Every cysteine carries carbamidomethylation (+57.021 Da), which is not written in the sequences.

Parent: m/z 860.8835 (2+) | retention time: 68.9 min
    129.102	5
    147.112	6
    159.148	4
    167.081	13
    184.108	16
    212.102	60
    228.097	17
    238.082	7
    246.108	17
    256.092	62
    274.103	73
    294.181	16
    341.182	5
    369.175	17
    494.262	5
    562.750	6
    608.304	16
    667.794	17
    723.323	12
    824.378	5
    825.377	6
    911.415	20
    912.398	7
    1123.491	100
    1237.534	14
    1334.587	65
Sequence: DGTLPNPDSTDNAEFK 99%
Mods: none
Formula: C72H109N19O30
Precursor mass error: -3.7 ppm
Matched intensity: 89%
Cleavages seen: 11 of 15
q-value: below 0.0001
Protein: Adenosylhomocysteinase (CHLRE_03g204250v5, A8IXE0)
Residues: 159-174
Organism: Chlamydomonas reinhardtii
Annotation: y1 = 147.112, y2 = 294.181, y4 = 494.262, y5 = 608.304, y6 = 723.323, y7 = 824.378, y8 = 911.415, y10 = 1123.491, y11 = 1237.534, y12 = 1334.587, y12²⁺ = 667.794, b3 = 274.103, y1-H2O = 129.102, b3-H2O = 256.092, b4-H2O = 369.175, a3 = 246.108, int. PN-CO = 184.108, int. PN = 212.102

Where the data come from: Organism(s): Chlamydomonas reinhardtii. Experimental condition: material: soluble secretome of mating gametes; extract: SDS-PAGE gel slice, tryptic digest. The proteins were cleaved with trypsin. Data were collected on Orbitrap Fusion.